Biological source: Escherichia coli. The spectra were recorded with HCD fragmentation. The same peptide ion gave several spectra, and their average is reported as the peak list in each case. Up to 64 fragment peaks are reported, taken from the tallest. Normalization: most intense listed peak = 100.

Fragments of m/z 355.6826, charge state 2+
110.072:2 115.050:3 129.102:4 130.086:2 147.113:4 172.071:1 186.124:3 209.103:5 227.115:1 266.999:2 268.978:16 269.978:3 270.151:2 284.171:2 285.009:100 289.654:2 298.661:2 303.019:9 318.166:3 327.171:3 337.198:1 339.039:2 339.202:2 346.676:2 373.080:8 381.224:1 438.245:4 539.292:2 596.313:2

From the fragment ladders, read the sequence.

Precursor neutral mass is 709.351 Da (m/z 355.6826, charge state 2+).

y ladder from the C-terminus, baseline water + proton = 19.018:
y1 147.113: +128.095 = K
y2 284.171: +137.058 = H
y3 381.224: +97.053 = P
y4 438.245: +57.021 = G
y5 539.292: +101.047 = T
y6 596.313: +57.021 = G
From the last y ion up to MH+: 114.04 = perhaps N, or G + G

b series | from N-terminus | start H+ (1.007):
b? 115.050: +114.043 = perhaps N, or G + G
b? 172.071: +57.021 = G

These steps get as far as <gap 114.043>GTGPHK, leaving the gaps open.

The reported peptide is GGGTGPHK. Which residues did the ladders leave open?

The gap of 114.043 is GG, calculated 114.043.
Peptide mass: 709.351 Da (calculated).

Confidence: 0.99
Peak labels: 438.245 = y4, 147.113 = y1, 129.102 = y1-H2O, 115.050 = b2, 318.166 = y7-H2O 2+, 327.171 = y7 2+, 596.313 = y6, 130.086 = y1-NH3, 284.171 = y2, 346.676 = p-H2O 2+, 270.151 = y5 2+, 298.661 = y6 2+, 539.292 = y5, 289.654 = y6-H2O 2+, 110.072 = H immonium, 381.224 = y3, 172.071 = b3